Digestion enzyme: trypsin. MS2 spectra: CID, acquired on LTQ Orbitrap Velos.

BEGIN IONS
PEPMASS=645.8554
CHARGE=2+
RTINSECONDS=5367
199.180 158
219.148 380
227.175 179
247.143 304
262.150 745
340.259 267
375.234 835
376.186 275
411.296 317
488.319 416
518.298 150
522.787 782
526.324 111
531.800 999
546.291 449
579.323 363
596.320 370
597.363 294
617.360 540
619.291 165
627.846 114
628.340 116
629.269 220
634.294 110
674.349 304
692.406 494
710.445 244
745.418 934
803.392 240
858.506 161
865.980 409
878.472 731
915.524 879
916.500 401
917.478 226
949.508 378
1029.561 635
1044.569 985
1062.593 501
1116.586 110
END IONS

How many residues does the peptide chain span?
Residue count: 11.

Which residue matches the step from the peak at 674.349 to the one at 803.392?
They sit 129.043 apart, and that matches glutamate (E) (residue mass 129.043).

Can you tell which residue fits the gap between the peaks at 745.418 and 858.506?
The residue matching the gap of 113.088 is leucine or isoleucine (L/I), residue mass 113.084.

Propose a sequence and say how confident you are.
VFQ[Deamidated]GLQELLSR (very strong)

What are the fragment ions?
| m/z | ion |
|---|---|
| 199.180 | internal LL-28 |
| 219.148 | a2 |
| 227.175 | internal LL |
| 247.143 | b2 |
| 262.150 | y2 |
| 375.234 | y3 |
| 376.186 | b3 |
| 488.319 | y4 |
| 518.298 | a5 |
| 522.787 | y9(2+) |
| 546.291 | b5 |
| 596.320 | y10(2+) |
| 617.360 | y5 |
| 674.349 | b6 |
| 745.418 | y6 |
| 803.392 | b7 |
| 858.506 | y7 |
| 915.524 | y8 |
| 1029.561 | b9 |
| 1044.569 | y9 |
| 1116.586 | b10 |

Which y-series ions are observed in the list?
y2, y3, y4, y5, y6, y7, y8, y9 and y10.

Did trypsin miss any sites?
No.